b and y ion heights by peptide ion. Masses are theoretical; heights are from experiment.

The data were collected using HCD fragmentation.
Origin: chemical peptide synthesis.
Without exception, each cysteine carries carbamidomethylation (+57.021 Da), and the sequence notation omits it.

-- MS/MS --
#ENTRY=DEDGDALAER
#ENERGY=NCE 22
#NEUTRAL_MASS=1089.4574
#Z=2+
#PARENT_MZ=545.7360
	175.119[5] = y1
	245.077[59] = b2
	304.162[8] = y2
	360.104[18] = b3
	375.199[30] = y3
	417.125[4] = b4
	423.701[5] = y8++
	488.283[24] = y4
	532.152[10] = b5
	559.320[28] = y5
	603.189[9] = b6
	674.347[13] = y6
	716.273[9] = b7
	731.368[37] = y7
	787.310[2] = b8
	846.395[100] = y8
	916.353[2] = b9

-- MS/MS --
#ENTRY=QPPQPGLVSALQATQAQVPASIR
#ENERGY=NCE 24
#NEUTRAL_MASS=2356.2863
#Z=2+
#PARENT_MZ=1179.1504
	175.119[8] = y1
	226.119[10] = b2
	323.171[5] = b3
	375.235[5] = y3
	451.230[5] = b4
	543.325[100] = y5
	642.393[18] = y6
	770.452[10] = y7
	817.457[3] = b8
	841.489[10] = y8
	954.039[46] = y19++
	969.548[8] = y9
	1066.595[38] = y21++
	1070.595[13] = y10
	1115.121[13] = y22++
	1141.632[15] = y11
	1269.691[15] = y12
	1382.775[10] = y13
	1453.812[8] = y14
	1540.844[31] = y15
	1639.913[15] = y16
	1814.976[5] = b18
	1907.071[13] = y19

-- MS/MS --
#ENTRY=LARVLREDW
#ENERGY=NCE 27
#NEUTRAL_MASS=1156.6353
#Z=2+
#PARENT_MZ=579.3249
	185.128[2] = b2
	205.097[6] = y1
	320.124[2] = y2
	341.230[2] = b3
	355.245[2] = b6++
	419.767[3] = b7++
	477.280[100] = b8++
	553.382[1] = b5
	605.268[1] = y4
	718.352[2] = y5
	817.420[3] = y6

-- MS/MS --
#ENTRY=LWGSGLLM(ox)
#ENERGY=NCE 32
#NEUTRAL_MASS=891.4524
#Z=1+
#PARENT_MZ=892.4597
	166.053[44] = y1
	279.137[100] = y2
	300.171[17] = b2
	357.192[6] = b3
	392.221[13] = y3
	449.243[9] = y4
	501.246[22] = b5
	536.275[6] = y5
	593.296[22] = y6
	614.330[47] = b6
	727.414[11] = b7
	779.376[10] = y7

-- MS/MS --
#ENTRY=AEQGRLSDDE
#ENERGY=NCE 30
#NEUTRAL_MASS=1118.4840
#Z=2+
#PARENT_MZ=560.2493
	148.060[59] = y1
	201.087[81] = b2
	263.087[31] = y2
	460.209[22] = y8++
	465.146[8] = y4
	486.723[11] = b9++
	524.731[10] = y9++
	655.352[10] = b6
	742.384[12] = b7
	791.353[74] = y7
	857.411[28] = b8
	919.412[100] = y8
	972.438[41] = b9

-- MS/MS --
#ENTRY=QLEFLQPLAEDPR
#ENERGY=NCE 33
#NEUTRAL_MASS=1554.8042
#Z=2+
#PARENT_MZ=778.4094
	175.119[7] = y1
	242.150[15] = b2
	272.172[100] = y2
	371.193[15] = b3
	387.199[2] = y3
	516.241[2] = y4
	518.261[5] = b4
	587.278[5] = y5
	631.345[3] = b5
	700.362[2] = y6
	759.404[2] = b6
	797.415[60] = y7
	925.474[15] = y8
	1038.558[12] = y9
	1185.626[11] = y10
	1314.669[9] = y11

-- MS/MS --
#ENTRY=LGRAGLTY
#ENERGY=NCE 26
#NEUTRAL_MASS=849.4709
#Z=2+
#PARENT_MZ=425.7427
	171.113[1] = b2
	182.081[96] = y1
	283.129[52] = y2
	284.682[2] = b6++
	327.214[3] = b3
	335.206[16] = b7++
	398.251[2] = b4
	455.272[8] = b5
	568.357[90] = b6
	669.404[100] = b7
	680.373[3] = y6
	737.394[15] = y7

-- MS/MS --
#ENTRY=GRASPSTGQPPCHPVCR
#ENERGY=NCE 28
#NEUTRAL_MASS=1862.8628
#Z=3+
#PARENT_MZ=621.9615
	334.668[3] = y5++
	357.680[3] = b8++
	421.709[5] = b9++
	463.210[5] = y7++
	470.236[3] = b10++
	511.737[100] = y8++
	531.271[21] = y4
	556.284[5] = b6
	657.331[5] = b7
	667.307[8] = b13++
	668.330[5] = y5
	714.353[11] = b8
	746.843[3] = y13++
	828.360[3] = y6
	842.411[55] = b9
	925.413[18] = y7
	1022.466[21] = y8

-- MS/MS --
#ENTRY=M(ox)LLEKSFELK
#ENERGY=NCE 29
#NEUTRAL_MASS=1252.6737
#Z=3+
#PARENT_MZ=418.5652
	147.113[86] = y1
	260.197[100] = y2
	261.127[24] = b2
	312.174[6] = y5++
	374.211[17] = b3
	376.221[22] = y6++
	389.239[33] = y3
	440.742[17] = y7++
	497.284[40] = y8++
	536.308[49] = y4
	553.826[6] = y9++
	623.340[89] = y5
	751.435[51] = y6
	880.477[26] = y7